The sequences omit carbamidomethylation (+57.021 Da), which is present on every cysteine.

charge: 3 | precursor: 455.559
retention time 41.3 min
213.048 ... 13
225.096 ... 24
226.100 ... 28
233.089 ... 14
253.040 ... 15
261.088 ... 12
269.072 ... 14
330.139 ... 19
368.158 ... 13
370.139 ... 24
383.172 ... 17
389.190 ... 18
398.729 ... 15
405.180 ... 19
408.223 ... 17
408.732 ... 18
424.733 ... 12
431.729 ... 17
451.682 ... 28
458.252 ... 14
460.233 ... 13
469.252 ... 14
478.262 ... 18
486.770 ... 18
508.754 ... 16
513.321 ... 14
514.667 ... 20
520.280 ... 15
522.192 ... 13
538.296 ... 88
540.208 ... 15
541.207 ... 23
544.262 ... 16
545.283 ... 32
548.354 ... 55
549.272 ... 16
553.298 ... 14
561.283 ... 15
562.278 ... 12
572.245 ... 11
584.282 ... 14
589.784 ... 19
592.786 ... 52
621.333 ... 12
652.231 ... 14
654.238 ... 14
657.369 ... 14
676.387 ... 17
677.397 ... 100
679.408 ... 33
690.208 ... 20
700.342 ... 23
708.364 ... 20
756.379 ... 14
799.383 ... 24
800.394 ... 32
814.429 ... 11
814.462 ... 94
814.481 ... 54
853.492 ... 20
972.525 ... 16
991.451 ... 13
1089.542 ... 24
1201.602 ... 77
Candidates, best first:
  YNDGTHEFILR (secure)
Mods: none | Formula: C61H89N17O19 | Explained intensity: 32% | Bonds covered: 6 of 10
Peak assignments: {"b2-NH3": 261.088, "internal THE": 368.158, "y6-H2O++": 398.729, "y7++": 458.252, "y8-NH3++": 478.262, "y8++": 486.770, "y4": 548.354, "y10-NH3++": 592.786, "y5": 677.397, "y6": 814.462, "y8": 972.525, "y10": 1201.602}

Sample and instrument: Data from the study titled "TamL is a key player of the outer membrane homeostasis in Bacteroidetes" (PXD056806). organism=Flavobacterium johnsoniae. Sample conditions: medium: CYE medium. Protease: trypsin. Analysis was carried out on timsTOF Pro.